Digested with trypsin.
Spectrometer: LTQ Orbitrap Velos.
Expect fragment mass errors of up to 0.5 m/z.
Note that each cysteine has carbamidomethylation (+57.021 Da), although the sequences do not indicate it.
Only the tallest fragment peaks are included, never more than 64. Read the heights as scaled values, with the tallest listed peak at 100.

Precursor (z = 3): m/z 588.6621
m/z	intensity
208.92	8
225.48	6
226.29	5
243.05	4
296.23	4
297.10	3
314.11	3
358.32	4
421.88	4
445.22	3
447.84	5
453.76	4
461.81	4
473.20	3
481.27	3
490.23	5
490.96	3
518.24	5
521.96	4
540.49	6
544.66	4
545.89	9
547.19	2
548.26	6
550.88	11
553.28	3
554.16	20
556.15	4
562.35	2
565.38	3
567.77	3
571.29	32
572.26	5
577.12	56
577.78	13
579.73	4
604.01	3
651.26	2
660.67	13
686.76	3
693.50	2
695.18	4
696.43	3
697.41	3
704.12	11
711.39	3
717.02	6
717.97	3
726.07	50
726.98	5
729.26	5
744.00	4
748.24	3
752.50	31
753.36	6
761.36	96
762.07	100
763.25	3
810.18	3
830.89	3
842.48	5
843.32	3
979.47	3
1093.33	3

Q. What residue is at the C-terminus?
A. Lysine, symbol K.

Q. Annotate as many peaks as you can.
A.
358.32 y3 +NPK
473.20 y4 +D
729.26 y6 +QK
842.48 y7 +I
421.88 y7++
979.47 y8 +H
490.23 y8++
604.01 y10++ +NL
660.67 y11++ +I
726.07 y12++ +M
550.88 y14+++ +KA
243.05 b2 +NK
314.11 b3 +A
445.22 b4 +M
461.81 b8++
518.24 b9++ +I
704.12 b12++ +QKD
711.39 y6-H2O
761.36 y13++ or b13++
843.32 y7 13C

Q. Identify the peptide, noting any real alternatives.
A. NKAMINLHIQKDNPK, almost certain

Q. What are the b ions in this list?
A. b2, b3, b4, b8, b9 and b12.

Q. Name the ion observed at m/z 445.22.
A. At m/z 445.22 the ion is b4, which denotes the first 4 residues (NKAM), charge 1+.

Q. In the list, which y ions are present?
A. y3, y4, y6, y7, y8, y10, y11, y12 and y14.

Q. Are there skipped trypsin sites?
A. 2, C-terminal to K2 and K11.